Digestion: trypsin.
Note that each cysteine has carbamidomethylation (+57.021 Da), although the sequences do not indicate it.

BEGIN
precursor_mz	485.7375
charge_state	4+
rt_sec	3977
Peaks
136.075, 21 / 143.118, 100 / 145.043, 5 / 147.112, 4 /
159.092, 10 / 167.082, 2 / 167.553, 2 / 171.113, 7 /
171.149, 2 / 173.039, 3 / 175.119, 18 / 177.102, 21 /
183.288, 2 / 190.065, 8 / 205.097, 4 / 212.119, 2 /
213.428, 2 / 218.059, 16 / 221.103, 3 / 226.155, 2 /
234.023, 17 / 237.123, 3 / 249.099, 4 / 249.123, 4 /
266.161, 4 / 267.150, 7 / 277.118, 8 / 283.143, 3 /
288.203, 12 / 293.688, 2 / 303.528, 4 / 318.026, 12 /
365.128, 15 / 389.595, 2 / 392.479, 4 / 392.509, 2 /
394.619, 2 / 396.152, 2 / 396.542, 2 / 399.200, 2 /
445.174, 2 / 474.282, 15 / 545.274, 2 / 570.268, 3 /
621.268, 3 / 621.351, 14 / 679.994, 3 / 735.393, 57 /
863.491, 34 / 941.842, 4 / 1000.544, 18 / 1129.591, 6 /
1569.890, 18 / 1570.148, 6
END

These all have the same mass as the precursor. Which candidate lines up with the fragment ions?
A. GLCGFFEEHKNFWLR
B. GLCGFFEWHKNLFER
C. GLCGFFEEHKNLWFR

GLCGFFEEHKNFWLR, candidate A. Matched b and y ions: 9 for A, 3 for B and 7 for C.

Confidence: near certain
Fragment annotation: a2 = 143.118, imm(W) = 159.092, b2 = 171.113, y1 = 175.119, internal GF-CO = 177.102, internal CG-CO = 190.065, internal GF = 205.097, internal CG = 218.059, internal FE-CO = 249.123, internal HK = 266.161, internal FE = 277.118, y2 = 288.203, internal CGF = 365.128, internal EEH = 396.152, y3 = 474.282, y4 = 621.351, y5 = 735.393, y6 = 863.491, y7 = 1000.544, y8 = 1129.591